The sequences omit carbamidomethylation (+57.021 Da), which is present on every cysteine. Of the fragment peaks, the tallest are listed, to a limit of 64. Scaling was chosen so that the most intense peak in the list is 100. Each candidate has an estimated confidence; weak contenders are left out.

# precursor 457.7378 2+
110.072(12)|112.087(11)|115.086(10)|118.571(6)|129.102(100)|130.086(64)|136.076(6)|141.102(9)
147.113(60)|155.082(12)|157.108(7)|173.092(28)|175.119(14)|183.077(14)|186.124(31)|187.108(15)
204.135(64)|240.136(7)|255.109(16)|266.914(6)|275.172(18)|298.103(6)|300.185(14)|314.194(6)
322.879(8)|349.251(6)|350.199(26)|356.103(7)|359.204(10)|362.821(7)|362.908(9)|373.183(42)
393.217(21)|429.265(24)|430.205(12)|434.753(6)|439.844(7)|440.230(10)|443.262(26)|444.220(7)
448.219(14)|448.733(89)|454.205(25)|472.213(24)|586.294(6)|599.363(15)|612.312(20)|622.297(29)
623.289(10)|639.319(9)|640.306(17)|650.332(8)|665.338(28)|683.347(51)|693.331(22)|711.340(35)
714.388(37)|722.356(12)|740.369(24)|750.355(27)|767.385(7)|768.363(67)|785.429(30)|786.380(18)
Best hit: EADRPAAGK
Conf.: 99%
Formula: C37H63N13O14 | Monoisotopic mass: 913.4617 Da | Backbone bonds with an ion: 7 of 8 | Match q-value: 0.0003 | Neutral mass: 913.461 Da | Order taken from the database: P5-A6
Fragment matches: y1-H2O 129.102, prec-H2O²⁺ 448.733, b8 768.363, y1-NH3 130.086, y2 204.135, y1 147.113, a7 683.347, y7 714.388, b7 711.340, y2-H2O 186.124, y8 785.429, b6-H2O 622.297, a2 173.092, b8-H2O 750.355, y5 443.262, b4-H2O 454.205, a8 740.369, b4 472.213, b7-H2O 693.331, y8²⁺ 393.217, a6 612.312, y3 275.172, b6 640.306, y6 599.363, y2-NH3 187.108, b2-H2O 183.077, y6²⁺ 300.185, imm. R-NH3 112.087, a4 444.220, internal PAA 240.136, b3-H2O 298.103

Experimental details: Protein cleavage by trypsin. Acquisition details: instrument Orbitrap Exploris 480, fragmentation HCD.